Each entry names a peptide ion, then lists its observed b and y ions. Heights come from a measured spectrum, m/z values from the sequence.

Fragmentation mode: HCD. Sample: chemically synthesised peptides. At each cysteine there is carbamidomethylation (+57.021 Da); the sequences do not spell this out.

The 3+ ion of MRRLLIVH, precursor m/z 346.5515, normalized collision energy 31
156.077 100 <y1>; 392.255 50 <b6++>; 335.713 35 <b5++>; 441.789 27 <b7++>; 255.145 13 <y2>; 222.629 11 <b3++>; 783.502 9 <b6>; 368.229 7 <y3>;
279.171 6 <b4++>; 670.418 5 <b5>; 481.313 3 <y4>; 375.753 2 <y6++>; 288.149 1 <b2>

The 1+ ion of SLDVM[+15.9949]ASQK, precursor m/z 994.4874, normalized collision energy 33
316.150 100 <b3>; 362.203 91 <y3>; 433.241 88 <y4>; 415.219 45 <b4>; 580.276 35 <y5>; 679.344 27 <y6>; 562.254 26 <b5>; 275.171 22 <y2>;
633.291 19 <b6>; 201.123 17 <b2>; 147.113 15 <y1>; 794.371 9 <y7>

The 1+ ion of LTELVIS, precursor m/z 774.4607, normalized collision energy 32
344.182 100 <b3>; 457.266 63 <b4>; 215.139 26 <b2>; 556.334 24 <b5>; 219.134 6 <y2>; 669.418 2 <b6>

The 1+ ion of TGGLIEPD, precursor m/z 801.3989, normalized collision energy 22
571.309 100 <b6>; 360.140 13 <y3>; 442.266 12 <b5>; 231.098 9 <y2>; 329.182 5 <b4>; 473.224 3 <y4>; 668.361 2 <b7>; 134.045 1 <y1>

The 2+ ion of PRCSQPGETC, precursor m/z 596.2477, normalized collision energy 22
629.282 100 <b5>; 563.213 88 <y5>; 280.096 46 <y2>; 912.399 45 <b8>; 507.227 37 <b9++>; 179.048 31 <y1>; 1013.447 21 <b9>; 456.703 15 <b8++>;
783.357 5 <b7>; 254.161 3 <b2>; 409.139 3 <y3>; 501.224 3 <b4>; 691.272 3 <y6>; 392.182 2 <b7++>; 726.335 2 <b6>; 938.334 2 <y8>;
363.671 1 <b6++>

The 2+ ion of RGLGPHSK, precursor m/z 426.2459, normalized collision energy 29
618.347 100 <b6>; 309.677 94 <b6++>; 234.145 89 <y2>; 353.193 86 <b7++>; 384.235 52 <b4>; 481.288 44 <b5>; 147.113 24 <y1>; 705.379 20 <b7>;
371.204 7 <y3>; 695.383 7 <y7>; 468.257 5 <y4>; 327.214 4 <b3>; 525.278 4 <y5>; 241.148 2 <b5++>; 638.362 1 <y6>

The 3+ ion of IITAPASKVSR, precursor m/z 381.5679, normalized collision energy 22
372.722 100 <y7++>; 458.764 78 <y9++>; 515.306 26 <y10++>; 744.436 18 <y7>; 408.240 13 <y8++>; 227.175 11 <b2>; 576.346 4 <y5>; 647.383 3 <y6>;
361.219 2 <y3>; 815.473 2 <y8>; 489.314 1 <y4>

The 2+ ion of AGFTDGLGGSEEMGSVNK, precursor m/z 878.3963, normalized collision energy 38
1094.478 100 <y11>; 261.156 85 <y2>; 504.278 79 <y5>; 635.318 61 <y6>; 447.256 37 <y4>; 360.224 32 <y3>; 764.361 32 <y7>; 1037.457 30 <y10>;
276.134 28 <b3>; 147.113 24 <y1>; 1264.584 22 <y13>; 980.435 18 <y9>; 377.182 16 <b4>; 893.403 13 <y8>; 1207.562 13 <y12>; 1379.611 13 <y14>;
129.066 12 <b2>; 549.230 10 <b6>; 492.209 8 <b5>

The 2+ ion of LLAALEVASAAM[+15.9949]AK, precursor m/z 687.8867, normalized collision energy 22
665.329 100 <y7>; 893.440 77 <y9>; 594.292 72 <y6>; 764.397 67 <y8>; 369.250 66 <b4>; 227.175 47 <b2>; 611.376 47 <b6>; 710.445 44 <b7>;
482.334 43 <b5>; 298.213 40 <b3>; 1006.524 34 <y10>; 507.260 28 <y5>; 1148.598 28 <y12>; 436.222 27 <y4>; 781.482 24 <b8>; 365.185 20 <y3>;
574.803 18 <y12++>; 1077.561 18 <y11>; 218.150 11 <y2>; 868.514 7 <b9>; 147.113 6 <y1>; 631.345 5 <y13++>; 1010.588 5 <b11>; 503.766 3 <y10++>;
939.551 3 <b10>; 539.284 2 <y11++>; 1157.623 2 <b12>; 1228.661 1 <b13>

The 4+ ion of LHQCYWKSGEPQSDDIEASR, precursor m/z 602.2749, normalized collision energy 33
462.231 100 <y4>; 892.401 51 <y8>; 251.150 44 <b2>; 645.290 40 <b10++>; 333.188 38 <y3>; 575.315 36 <y5>; 690.342 32 <y6>; 805.369 25 <y7>;
702.303 24 <b5>; 888.382 24 <b6>; 379.209 13 <b3>; 175.119 12 <y1>; 693.817 11 <b11++>; 1289.573 10 <b10>; 262.151 9 <y2>; 539.240 9 <b4>;
916.389 9 <b15++>; 757.846 8 <b12++>; 1016.477 5 <b7>; 580.769 4 <b9++>; 288.161 3 <y5++>; 552.258 3 <b8++>; 559.260 3 <y10++>

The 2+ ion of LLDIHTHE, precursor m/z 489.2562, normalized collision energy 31
751.337 100 <y6>; 864.421 44 <y7>; 386.167 42 <y3>; 285.119 37 <y2>; 523.226 35 <y4>; 342.202 34 <b3>; 636.310 34 <y5>; 227.175 24 <b2>;
376.172 24 <y6++>; 432.714 21 <y7++>; 318.659 18 <y5++>

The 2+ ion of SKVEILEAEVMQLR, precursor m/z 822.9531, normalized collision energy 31
1088.577 100 <y9>; 975.493 69 <y8>; 1330.703 49 <y11>; 846.450 48 <y7>; 1201.661 41 <y10>; 216.134 39 <b2>; 1429.772 35 <y12>; 315.203 25 <b3>;
444.245 22 <b4>; 557.329 22 <b5>; 775.413 21 <y6>; 646.370 16 <y5>; 547.302 12 <y4>; 670.413 12 <b6>; 175.119 10 <y1>; 416.262 8 <y3>;
799.456 8 <b7>; 288.203 5 <y2>; 870.493 5 <b8>; 779.437 4 <y13++>; 999.536 4 <b9>; 1098.604 4 <b10>; 615.326 1 <b11++>; 1229.645 1 <b11>;
1357.703 1 <b12>

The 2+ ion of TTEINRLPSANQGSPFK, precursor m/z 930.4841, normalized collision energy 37
391.234 100 <y3>; 294.181 69 <y2>; 147.113 58 <y1>; 715.373 55 <b6>; 828.457 38 <b7>; 1469.734 24 <b14>; 1032.511 23 <y10>; 1197.622 18 <b11>;
478.266 16 <y4>; 203.103 15 <b2>; 1012.542 15 <b9>; 535.287 14 <y5>; 332.145 13 <b3>; 777.389 10 <y7>; 1325.681 8 <b12>

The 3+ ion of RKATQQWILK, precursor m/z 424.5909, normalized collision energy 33
147.113 100 <y1>; 260.197 64 <y2>; 450.246 30 <b7++>; 713.405 29 <b6>; 585.347 27 <b5>; 559.360 24 <y4>; 373.281 22 <y3>; 899.485 18 <b7>;
457.288 12 <b4>; 506.788 12 <b8++>; 687.419 12 <y5>; 356.240 11 <b3>; 285.203 10 <b2>; 293.177 7 <b5++>; 357.206 7 <b6++>; 1012.569 6 <b8>;
563.330 4 <b9++>; 178.624 3 <b3++>; 229.148 3 <b4++>; 815.477 3 <y6>